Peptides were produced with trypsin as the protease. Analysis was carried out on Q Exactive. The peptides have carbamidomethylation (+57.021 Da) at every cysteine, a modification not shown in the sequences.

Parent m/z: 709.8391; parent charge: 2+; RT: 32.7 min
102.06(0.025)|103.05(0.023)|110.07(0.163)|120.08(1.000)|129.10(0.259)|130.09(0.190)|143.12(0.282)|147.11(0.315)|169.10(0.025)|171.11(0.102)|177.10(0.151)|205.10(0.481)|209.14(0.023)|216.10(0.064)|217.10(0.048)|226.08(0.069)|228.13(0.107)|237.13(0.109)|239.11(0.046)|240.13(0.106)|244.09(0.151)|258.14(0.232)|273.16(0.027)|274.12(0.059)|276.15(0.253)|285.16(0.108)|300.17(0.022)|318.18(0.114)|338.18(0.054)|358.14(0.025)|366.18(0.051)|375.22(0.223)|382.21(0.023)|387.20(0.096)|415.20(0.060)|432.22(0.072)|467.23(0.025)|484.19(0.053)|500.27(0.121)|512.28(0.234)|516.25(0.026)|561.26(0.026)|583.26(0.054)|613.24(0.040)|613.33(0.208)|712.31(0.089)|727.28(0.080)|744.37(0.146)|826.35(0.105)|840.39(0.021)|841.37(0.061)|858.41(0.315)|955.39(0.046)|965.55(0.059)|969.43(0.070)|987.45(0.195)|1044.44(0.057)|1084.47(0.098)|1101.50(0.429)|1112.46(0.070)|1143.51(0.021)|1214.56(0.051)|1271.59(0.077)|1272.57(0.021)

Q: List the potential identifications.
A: FGINENMTHVEK
Confidence: confident, 99%

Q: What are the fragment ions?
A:
120.08,Imm-F
205.10,b2
1101.50,y9
858.41,y7
147.11,y1
143.12,int. GI-CO
129.10,y1-H2O
276.15,y2
512.28,y4
258.14,y2-H2O
375.22,y3
613.33,y5
987.45,y8
130.09,y1-NH3
110.07,Imm-H
177.10,a2
244.09,int. NE
744.37,y6
318.18,b3
237.13,int. HV
285.16,int. GIN
228.13,int. IN
171.11,int. GI
1084.47,y9-NH3
1271.59,y11
432.22,b4
969.43,y8-H2O
226.08,int. NE-H2O
216.10,int. NE-CO
415.20,b4-NH3
1044.44,b9
338.18,int. THV
484.19,int. NMTH
366.18,int. HVE
239.11,int. TH
561.26,b5
358.14,int. NEN
467.23,int. THVE
102.06,Imm-E
209.14,int. HV-CO
300.17,b3-H2O
1272.57,b11

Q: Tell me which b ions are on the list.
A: b2, b3, b4, b5, b9 and b11.

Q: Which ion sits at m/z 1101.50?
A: m/z 1101.50: y9, the last 9 residues (NENMTHVEK), charge 1+.

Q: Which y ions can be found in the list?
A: y1, y2, y3, y4, y5, y6, y7, y8, y9 and y11.